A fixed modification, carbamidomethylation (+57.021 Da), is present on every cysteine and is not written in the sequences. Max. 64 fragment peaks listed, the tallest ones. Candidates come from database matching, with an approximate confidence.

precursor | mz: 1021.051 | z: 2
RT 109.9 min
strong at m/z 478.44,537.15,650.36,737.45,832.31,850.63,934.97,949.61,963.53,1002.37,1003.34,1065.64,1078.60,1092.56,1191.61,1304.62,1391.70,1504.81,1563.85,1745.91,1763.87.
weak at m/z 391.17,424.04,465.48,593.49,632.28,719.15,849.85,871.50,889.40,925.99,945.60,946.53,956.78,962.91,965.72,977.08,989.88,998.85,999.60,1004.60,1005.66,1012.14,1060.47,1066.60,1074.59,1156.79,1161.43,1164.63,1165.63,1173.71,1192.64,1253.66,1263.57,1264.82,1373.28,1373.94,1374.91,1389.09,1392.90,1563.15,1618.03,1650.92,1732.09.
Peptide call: DGHNLISLLEVLSGDSLPR[Label:13C(6)] [very strong, 99%]
Monoisotopic mass: 2040.0947 Da
Matched intensity: 78%
Backbone bonds with an ion: 12 of 18
Source protein: Plectin (Plec, Q9QXS1)
Residues: 220-238
Protein's organism: Mus musculus
Observed mass: 2040.087 Da
Residues whose order the peaks leave open: D1-G2, V11-G14, P18-R19
Marked peaks:
y13: 1391.70
y11 or b11: 1191.61
y12: 1304.62
y8 or b8: 850.63
y7 or b7: 737.45
y6 or b6: 650.36
y10: 1078.60
y9: 949.61
b9: 963.53
y17^2+: 934.97
y4: 478.44
b17-18: 1745.91
y14: 1504.81
b10: 1092.56
b15: 1563.85
b5: 537.15
b17: 1763.87
b8-18: 832.31
b13-18 or y13-18: 1373.94
b16: 1650.92
y15: 1618.03
y16: 1732.09
precursor-18^2+: 1012.14
y10-18: 1060.47
b9-18: 945.60
y5: 593.49
b4: 424.04
b10-18: 1074.59
y3: 391.17
y13 M+1: 1392.90

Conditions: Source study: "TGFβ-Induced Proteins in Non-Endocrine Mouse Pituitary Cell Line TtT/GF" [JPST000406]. Organism of origin: Mus musculus. Protease used: trypsin. Which instrument? LTQ Orbitrap. Fragment masses are of low resolution, good to about 0.5 m/z.